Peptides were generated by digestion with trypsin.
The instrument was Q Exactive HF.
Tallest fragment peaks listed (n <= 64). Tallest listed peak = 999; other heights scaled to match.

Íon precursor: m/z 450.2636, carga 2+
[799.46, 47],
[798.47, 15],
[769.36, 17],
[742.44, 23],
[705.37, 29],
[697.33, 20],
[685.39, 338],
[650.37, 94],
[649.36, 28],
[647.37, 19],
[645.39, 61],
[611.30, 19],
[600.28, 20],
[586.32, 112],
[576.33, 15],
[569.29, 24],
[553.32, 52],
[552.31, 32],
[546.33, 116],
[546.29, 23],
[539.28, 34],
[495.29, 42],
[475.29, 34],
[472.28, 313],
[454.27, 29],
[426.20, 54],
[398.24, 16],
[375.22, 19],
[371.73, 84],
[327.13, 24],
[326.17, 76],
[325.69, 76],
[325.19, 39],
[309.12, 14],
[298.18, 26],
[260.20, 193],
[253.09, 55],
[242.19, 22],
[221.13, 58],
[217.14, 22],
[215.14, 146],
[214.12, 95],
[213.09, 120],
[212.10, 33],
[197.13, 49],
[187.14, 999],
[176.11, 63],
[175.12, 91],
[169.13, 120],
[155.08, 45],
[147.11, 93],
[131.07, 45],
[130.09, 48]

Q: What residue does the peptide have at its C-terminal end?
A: Lysine (K).

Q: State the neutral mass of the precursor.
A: Using (m/z − 1.00728) × 2, the mass is 898.513 Da.

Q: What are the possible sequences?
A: TIVNPDIK, 99%

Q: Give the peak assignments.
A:
a2 187.14
y6 685.39
y4 472.28
y2 260.20
b2 215.14
internal-PD 213.09
y5 586.32
internal-VN 214.12
y1 147.11
internal-PDI 326.17
internal-VNPD 426.20
b2-H2O 197.13
y1-NH3 130.09
internal-NP 212.10
y4-H2O 454.27
internal-NPD 327.13
y5-NH3 569.29
y2-H2O 242.19
y3 375.22
y7 798.47

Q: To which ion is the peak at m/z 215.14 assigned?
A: The peak at m/z 215.14 is the ion b2, which here means the first 2 residues (TI), charge 1+.